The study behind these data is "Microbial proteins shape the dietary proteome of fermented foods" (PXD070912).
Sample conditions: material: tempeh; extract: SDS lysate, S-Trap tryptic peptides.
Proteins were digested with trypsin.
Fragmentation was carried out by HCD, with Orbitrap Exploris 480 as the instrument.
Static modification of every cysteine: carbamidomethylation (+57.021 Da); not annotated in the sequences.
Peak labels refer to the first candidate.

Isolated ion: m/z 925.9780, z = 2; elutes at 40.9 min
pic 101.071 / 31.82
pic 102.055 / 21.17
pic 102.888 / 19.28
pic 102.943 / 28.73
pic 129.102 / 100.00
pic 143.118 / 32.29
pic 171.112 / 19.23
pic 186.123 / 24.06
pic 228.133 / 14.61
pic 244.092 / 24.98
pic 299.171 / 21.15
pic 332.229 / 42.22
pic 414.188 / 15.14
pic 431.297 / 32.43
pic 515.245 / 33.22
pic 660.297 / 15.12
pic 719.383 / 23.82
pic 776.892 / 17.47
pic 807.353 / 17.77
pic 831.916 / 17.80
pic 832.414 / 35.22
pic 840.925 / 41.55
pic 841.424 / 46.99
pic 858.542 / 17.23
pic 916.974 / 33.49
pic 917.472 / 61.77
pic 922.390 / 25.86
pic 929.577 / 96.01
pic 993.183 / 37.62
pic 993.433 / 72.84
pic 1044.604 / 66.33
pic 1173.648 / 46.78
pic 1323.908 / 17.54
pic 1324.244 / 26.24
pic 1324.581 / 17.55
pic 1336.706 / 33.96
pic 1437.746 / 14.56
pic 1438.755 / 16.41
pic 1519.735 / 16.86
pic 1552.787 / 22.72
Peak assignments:
* 101.071 = imm(Q)
* 102.055 = imm(E)
* 129.102 = y1-H2O
* 143.118 = a2
* 171.112 = b2
* 186.123 = GK internal
* 228.133 = VQ internal
* 244.092 = QD internal
* 299.171 = b3
* 332.229 = y3
* 431.297 = y4
* 515.245 = b5
* 660.297 = b6-H2O
* 719.383 = y13^2
* 776.892 = y14^2
* 807.353 = b7
* 831.916 = y15-H2O^2
* 832.414 = y15-NH3^2
* 840.925 = y15^2
* 841.424 = y15^2 M+1
* 858.542 = y8
* 916.974 = precursor-H2O^2
* 917.472 = precursor-NH3^2
* 929.577 = y9
* 1044.604 = y10
* 1173.648 = y11
* 1336.706 = y12
* 1437.746 = y13
* 1438.755 = y13 M+1
* 1519.735 = b14
* 1552.787 = y14
Proposed sequence: AVQDTYEN(deam)AKEAVVGKK
Probability: 0.99
Other candidates: n/a
Modified residues: deamidation on N8 | Calculated monoisotopic mass: 1849.9422 Da | Precursor error: -0.4 ppm | Matched intensity: 80% | Cleavages seen: 10 of 16 | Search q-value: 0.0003 | Precursor neutral mass: 1849.941 Da | Residues the ladder does not order: A1-V2, K10-V13, G15-K17